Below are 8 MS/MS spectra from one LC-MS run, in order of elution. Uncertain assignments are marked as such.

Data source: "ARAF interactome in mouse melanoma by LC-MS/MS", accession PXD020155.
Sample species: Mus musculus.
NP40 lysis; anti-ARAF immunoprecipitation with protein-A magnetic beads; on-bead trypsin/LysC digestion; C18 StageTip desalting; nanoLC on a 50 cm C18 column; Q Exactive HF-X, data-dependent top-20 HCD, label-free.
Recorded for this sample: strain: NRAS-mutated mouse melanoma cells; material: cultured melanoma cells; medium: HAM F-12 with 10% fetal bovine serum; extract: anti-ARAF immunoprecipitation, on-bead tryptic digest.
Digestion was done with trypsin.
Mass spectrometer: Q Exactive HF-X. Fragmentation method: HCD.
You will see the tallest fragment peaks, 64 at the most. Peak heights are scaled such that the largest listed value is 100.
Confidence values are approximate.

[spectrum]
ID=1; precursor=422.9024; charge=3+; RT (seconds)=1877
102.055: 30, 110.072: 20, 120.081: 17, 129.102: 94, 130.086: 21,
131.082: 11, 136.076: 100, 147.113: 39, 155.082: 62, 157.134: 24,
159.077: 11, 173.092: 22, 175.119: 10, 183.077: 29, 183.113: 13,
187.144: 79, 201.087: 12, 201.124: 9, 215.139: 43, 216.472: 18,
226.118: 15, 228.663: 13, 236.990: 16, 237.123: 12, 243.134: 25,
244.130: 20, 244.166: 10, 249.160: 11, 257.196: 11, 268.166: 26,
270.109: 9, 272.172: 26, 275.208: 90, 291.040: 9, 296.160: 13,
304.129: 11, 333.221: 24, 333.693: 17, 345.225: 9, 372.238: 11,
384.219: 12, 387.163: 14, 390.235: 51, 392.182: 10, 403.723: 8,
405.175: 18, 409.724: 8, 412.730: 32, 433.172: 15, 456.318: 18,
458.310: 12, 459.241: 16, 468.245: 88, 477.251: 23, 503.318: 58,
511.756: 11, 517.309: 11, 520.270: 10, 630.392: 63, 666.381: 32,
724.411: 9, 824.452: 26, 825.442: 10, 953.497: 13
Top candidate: KVWEEHLVAR
Confidence in the match: 0.90
Peaks accounted for: 102.055 [E immonium], 110.072 [H immonium], 175.119 [y1], 345.225 [y3], 458.310 [y4], 511.756 [y8-NH3 2+], 520.270 [y8 2+], 724.411 [y6]
Likely also present: EAIEGTYIDKK, 3+, precursor 422.89. Ions: 147.113 [y1], 201.087 [b2], 275.208 [y2], 390.235 [y3], 503.318 [y4], 666.381 [y5], 824.452 [y7], 953.497 [y8]

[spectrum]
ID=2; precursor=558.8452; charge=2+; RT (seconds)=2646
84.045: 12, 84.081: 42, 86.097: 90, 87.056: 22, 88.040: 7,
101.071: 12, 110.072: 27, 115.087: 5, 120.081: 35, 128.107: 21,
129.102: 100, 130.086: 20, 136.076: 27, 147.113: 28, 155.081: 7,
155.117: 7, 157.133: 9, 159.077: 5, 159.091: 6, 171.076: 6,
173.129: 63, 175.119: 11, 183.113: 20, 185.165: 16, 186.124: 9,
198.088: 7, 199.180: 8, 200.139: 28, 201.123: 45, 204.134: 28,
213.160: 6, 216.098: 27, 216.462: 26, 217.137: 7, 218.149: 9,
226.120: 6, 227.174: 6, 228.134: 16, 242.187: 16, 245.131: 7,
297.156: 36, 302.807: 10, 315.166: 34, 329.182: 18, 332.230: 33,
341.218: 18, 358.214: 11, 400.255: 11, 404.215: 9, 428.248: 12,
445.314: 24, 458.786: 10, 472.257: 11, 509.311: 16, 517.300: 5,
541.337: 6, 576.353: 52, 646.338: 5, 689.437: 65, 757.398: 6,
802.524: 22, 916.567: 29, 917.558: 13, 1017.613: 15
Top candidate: VTNLLMLKGK
Confidence in the match: 0.99
Peaks accounted for: 84.081 [K-NH3 immonium], 86.097 [L/I immonium], 87.056 [N immonium], 129.102 [y1-H2O], 130.086 [y1-NH3], 147.113 [y1], 173.129 [a2], 183.113 [b2-H2O], 186.124 [y2-H2O], 198.088 [internal TN-H2O], 199.180 [internal LL-CO], 200.139 [internal NL-CO], 201.123 [b2], 204.134 [y2], 216.098 [internal TN], 217.137 [internal LM-CO], 227.174 [internal LL], 228.134 [internal NL], 242.187 [internal LK], 245.131 [internal LM], 297.156 [b3-H2O], 315.166 [b3], 329.182 [internal TNL], 332.230 [y3], 341.218 [internal NLL], 358.214 [internal LLM], 400.255 [a4], 428.248 [b4], 445.314 [y4], 458.786 [y8 2+], 472.257 [internal NLLM], 509.311 [y9 2+], 541.337 [b5], 576.353 [y5], 689.437 [y6], 802.524 [y7], 916.567 [y8], 1017.613 [y9]

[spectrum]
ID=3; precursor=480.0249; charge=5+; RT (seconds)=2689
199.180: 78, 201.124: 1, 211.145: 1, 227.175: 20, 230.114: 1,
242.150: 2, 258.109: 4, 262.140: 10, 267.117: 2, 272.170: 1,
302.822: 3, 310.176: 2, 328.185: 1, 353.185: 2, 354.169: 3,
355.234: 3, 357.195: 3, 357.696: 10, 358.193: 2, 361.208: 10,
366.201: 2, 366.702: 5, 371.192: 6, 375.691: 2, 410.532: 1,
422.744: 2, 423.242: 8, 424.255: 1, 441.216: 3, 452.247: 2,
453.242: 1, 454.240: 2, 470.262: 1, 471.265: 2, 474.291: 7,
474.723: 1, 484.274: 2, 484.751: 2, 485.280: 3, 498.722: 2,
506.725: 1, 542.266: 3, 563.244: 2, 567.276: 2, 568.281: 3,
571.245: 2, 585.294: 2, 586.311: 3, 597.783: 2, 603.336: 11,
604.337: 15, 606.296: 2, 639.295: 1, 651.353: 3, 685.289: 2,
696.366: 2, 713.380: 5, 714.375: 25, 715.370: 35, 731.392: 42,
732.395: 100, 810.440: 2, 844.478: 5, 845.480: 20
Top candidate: RRGHNEMDEPM(ox)FTQPLMYK
Confidence in the match: 0.55
Close rivals: RRGHNEM(ox)DEPMFTQPLMYK 0.30
Peaks accounted for, assuming the first: 310.176 [y2], 375.691 [b6 2+], 441.216 [y3], 498.722 [b8 2+], 563.244 [b9 2+], 651.353 [y5], 685.289 [b11 2+]
Likely also present: LIQEIVDK, 2+, precursor 479.28. Ions: 227.175 [b2], 262.140 [y2], 355.234 [b3], 361.208 [y3], 474.291 [y4], 484.274 [b4], 603.336 [y5], 731.392 [y6], 844.478 [y7]

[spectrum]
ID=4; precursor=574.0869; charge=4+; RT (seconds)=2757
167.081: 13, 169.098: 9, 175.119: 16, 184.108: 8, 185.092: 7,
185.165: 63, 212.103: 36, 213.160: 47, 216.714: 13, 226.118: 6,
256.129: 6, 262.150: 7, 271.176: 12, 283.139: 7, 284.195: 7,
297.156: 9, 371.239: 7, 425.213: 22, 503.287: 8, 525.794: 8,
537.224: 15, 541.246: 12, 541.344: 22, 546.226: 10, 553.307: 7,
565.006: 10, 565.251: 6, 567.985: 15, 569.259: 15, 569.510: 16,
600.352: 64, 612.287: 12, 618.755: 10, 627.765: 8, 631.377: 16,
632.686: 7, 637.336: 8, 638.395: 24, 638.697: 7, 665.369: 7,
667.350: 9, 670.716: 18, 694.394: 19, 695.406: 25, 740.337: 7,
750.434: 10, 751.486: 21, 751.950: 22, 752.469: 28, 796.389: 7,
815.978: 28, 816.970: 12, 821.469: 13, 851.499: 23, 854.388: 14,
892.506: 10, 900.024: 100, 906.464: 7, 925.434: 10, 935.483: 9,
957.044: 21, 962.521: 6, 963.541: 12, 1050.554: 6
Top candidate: VIAPNPAQLQGQRGPPKPGIVR
Confidence in the match: 0.99
Peaks accounted for: 169.098 [internal AP], 175.119 [y1], 184.108 [internal PN-CO], 185.165 [a2], 212.103 [internal PN], 213.160 [b2], 271.176 [y5 2+], 283.139 [internal APN], 284.195 [b3], 297.156 [internal PAQ], 503.287 [y19 4+], 541.344 [y5], 600.352 [y17 3+], 631.377 [y12 2+], 670.716 [y19 3+], 694.394 [y20 3+], 695.406 [y13 2+], 751.950 [y14 2+], 815.978 [y15 2+], 851.499 [y16 2+], 900.024 [y17 2+], 957.044 [y18 2+]
Likely also present: EDHGRGYFEYIEENKYSR, 4+, precursor 573.76. Ions: 262.150 [y2], 425.213 [y3], 553.307 [y4], 667.350 [y5], 796.389 [y6], 925.434 [y7]

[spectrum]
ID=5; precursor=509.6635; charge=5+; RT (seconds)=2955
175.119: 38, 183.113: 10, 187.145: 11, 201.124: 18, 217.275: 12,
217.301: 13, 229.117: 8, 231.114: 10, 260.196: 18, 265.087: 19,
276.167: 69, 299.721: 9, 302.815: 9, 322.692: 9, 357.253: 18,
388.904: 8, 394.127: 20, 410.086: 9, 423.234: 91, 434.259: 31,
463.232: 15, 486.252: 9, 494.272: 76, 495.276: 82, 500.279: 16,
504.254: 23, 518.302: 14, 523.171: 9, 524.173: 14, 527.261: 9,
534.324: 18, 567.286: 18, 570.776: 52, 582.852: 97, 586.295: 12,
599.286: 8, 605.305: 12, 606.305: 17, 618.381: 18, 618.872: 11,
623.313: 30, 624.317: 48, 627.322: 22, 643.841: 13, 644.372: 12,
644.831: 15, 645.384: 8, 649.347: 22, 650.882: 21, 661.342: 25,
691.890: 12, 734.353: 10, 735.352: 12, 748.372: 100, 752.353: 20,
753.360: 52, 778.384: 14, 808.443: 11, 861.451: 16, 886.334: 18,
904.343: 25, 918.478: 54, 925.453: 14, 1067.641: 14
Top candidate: IKDEPEDDGYFAPPKEDIKPLK
Confidence in the match: 0.90
Peaks accounted for: 260.196 [y2], 299.721 [y5 2+], 357.253 [y3], 388.904 [y10 3+], 486.252 [b4], 534.324 [y9 2+], 582.852 [y10 2+], 618.381 [y11 2+], 1067.641 [y9]
Likely also present: QFLSQFEMQSRK, 3+, precursor 510.26. Ions: 518.302 [y4], 649.347 [y5], 778.384 [y6], 925.453 [y7]

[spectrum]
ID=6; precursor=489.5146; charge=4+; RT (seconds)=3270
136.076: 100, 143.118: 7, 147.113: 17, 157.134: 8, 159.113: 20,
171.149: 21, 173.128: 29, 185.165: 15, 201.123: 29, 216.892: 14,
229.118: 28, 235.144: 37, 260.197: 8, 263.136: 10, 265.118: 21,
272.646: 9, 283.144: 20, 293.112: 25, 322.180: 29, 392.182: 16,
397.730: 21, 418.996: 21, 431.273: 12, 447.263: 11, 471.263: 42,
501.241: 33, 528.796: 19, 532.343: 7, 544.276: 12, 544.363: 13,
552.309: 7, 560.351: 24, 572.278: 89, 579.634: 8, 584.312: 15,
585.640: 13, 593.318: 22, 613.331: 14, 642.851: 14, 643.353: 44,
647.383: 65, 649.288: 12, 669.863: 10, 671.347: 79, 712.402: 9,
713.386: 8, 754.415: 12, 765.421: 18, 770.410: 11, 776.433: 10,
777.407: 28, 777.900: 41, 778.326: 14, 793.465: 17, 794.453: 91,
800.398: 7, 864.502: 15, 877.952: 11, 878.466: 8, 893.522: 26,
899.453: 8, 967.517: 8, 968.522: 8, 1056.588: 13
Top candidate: AGRSEAVVEYVFSGSRLK
Confidence in the match: 0.99
Peaks accounted for: 136.076 [Y immonium], 147.113 [y1], 201.123 [internal VE-CO], 229.118 [internal VE], 260.197 [y2], 265.118 [internal EY-CO], 293.112 [internal EY], 392.182 [internal VEY], 397.730 [y7 2+], 447.263 [y8 2+], 501.241 [b5], 528.796 [y9 2+], 560.351 [y5], 572.278 [b6], 584.312 [y10-H2O 2+], 593.318 [y10 2+], 642.851 [y11 2+], 643.353 [a7], 647.383 [y6], 671.347 [b7], 770.410 [b8], 776.433 [y7-H2O], 794.453 [y7], 893.522 [y8], 899.453 [b9], 1056.588 [y9]

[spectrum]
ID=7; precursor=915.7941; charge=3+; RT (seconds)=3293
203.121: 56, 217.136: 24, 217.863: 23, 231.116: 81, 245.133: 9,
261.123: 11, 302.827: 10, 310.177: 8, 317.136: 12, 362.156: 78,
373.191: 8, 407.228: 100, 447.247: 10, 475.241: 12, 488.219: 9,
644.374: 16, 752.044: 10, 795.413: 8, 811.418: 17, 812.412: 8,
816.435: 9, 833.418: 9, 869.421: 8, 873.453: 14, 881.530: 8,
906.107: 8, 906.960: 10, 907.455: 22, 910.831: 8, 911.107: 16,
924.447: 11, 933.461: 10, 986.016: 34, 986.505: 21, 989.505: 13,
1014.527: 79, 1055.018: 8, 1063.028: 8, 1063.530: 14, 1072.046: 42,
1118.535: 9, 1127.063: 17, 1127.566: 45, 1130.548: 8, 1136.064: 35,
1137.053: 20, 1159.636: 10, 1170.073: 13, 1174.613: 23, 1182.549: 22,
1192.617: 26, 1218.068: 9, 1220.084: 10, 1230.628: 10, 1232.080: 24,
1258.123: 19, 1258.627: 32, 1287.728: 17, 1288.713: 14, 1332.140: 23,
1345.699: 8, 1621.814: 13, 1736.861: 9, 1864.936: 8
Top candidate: MVMIQDGPQNTGADKPLRITGDPYK
Confidence in the match: 0.99
Peaks accounted for: 203.121 [a2], 217.136 [internal MI-CO], 231.116 [b2], 245.133 [internal MI], 261.123 [internal PY], 310.177 [y2], 362.156 [b3], 373.191 [internal MIQ], 407.228 [y3], 447.247 [a4], 475.241 [b4], 488.219 [internal MIQD], 644.374 [y11 2+], 795.413 [y22 3+], 816.435 [y15 2+], 873.453 [y16 2+], 986.016 [y18 2+], 1014.527 [y19 2+], 1063.028 [y20-H2O 2+], 1063.530 [y20-NH3 2+], 1072.046 [y20 2+], 1127.063 [y21-H2O 2+], 1127.566 [y21-NH3 2+], 1136.064 [y21 2+], 1159.636 [y10], 1170.073 [b22 2+], 1192.617 [y22 2+], 1258.123 [y23 2+], 1258.627 [y23 2+ M+1], 1287.728 [y11]

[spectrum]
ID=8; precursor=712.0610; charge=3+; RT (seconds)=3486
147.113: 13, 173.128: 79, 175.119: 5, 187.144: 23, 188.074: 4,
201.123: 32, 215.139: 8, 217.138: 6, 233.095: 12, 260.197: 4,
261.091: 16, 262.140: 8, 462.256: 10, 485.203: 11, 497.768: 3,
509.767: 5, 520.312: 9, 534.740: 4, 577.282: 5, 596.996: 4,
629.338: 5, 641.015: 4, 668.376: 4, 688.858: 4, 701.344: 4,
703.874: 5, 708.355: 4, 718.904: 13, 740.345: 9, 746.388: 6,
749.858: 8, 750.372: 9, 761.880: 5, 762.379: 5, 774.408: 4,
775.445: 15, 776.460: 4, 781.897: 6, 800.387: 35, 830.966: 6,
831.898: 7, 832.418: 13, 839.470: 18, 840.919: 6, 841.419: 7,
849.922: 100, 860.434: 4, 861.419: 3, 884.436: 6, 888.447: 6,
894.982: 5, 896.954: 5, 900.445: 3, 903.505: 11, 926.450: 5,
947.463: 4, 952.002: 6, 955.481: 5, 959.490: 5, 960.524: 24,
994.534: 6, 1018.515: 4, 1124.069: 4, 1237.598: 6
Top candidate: TLNQQLTNHIRESLPTLR
Confidence in the match: 0.90
Peaks accounted for: 175.119 [y1], 187.144 [a2], 215.139 [b2], 668.376 [y11 2+], 718.904 [y12 2+], 775.445 [y13 2+], 830.966 [y14-NH3 2+], 839.470 [y14 2+], 894.982 [y15-NH3 2+], 903.505 [y15 2+], 952.002 [y16-NH3 2+], 960.524 [y16 2+]